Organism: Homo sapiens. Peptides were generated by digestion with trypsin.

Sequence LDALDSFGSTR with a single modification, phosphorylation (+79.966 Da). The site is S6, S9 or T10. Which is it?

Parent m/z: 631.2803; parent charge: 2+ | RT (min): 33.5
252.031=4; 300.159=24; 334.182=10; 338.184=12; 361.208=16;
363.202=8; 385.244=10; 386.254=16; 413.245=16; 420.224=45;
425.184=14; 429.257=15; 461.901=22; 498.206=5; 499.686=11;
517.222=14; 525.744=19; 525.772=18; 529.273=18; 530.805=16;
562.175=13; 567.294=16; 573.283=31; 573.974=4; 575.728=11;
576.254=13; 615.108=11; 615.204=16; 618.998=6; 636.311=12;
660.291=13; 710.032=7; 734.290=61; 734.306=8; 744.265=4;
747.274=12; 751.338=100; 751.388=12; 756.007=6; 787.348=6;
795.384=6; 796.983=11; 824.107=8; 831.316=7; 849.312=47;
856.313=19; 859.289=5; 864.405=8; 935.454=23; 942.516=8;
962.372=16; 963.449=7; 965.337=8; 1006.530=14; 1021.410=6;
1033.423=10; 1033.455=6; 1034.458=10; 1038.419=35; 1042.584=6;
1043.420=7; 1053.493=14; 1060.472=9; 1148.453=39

The fragment evidence, y3 at 363.202, y4 at 420.224 and y5 at 567.294, agrees with S6 but not with S9. Supporting ion data: y3 at 363.202, y4 at 420.224 and y5 at 567.294. Fit: S6, not T10. The modified site is S6, giving LDALDS[Phospho]FGSTR.

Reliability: very strong, 99%
Labelled peaks: b3 (300.159) | y3 (363.202) | a4 (385.244) | b4 (413.245) | y4 (420.224) | y9^2 (517.222) | y10-H3PO4^2 (525.744) | y5 (567.294) | y6-H3PO4 (636.311) | y6 (734.290) | y7-H3PO4 (751.338) | y7-H2O (831.316) | y7 (849.312) | y8-H3PO4 (864.405) | y9-H3PO4 (935.454) | y9 (1033.423) | y10 (1148.453)